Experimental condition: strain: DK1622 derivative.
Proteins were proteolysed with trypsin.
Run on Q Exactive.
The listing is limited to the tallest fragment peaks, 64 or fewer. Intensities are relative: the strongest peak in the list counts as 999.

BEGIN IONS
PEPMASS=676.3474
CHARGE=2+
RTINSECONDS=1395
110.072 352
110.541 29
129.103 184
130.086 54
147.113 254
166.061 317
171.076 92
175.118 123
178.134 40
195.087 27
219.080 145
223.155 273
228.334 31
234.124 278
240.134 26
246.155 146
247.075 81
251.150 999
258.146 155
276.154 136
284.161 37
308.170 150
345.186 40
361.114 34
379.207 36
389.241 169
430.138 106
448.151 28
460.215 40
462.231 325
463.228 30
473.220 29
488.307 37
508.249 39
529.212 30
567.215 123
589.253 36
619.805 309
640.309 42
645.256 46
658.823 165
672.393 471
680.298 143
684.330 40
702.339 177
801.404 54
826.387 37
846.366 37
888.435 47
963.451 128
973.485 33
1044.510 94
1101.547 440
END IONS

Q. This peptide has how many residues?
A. It has 13 residues.

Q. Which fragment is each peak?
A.
110.072 immonium H
129.103 y1-H2O
130.086 y1-NH3
147.113 y1
195.087 internal-HG
223.155 a2
251.150 b2
258.146 y2-H2O
276.154 y2
284.161 internal-PSV
308.170 b3
379.207 b4
389.241 y3
473.220 b10-H2O^2
488.307 y4
508.249 b5
619.805 y12^2
672.393 y6
680.298 b7
846.366 b9-H2O
963.451 b10
973.485 y9
1044.510 y10
1101.547 y11

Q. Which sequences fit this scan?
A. LHGAEGDPSVLEK, probability 0.99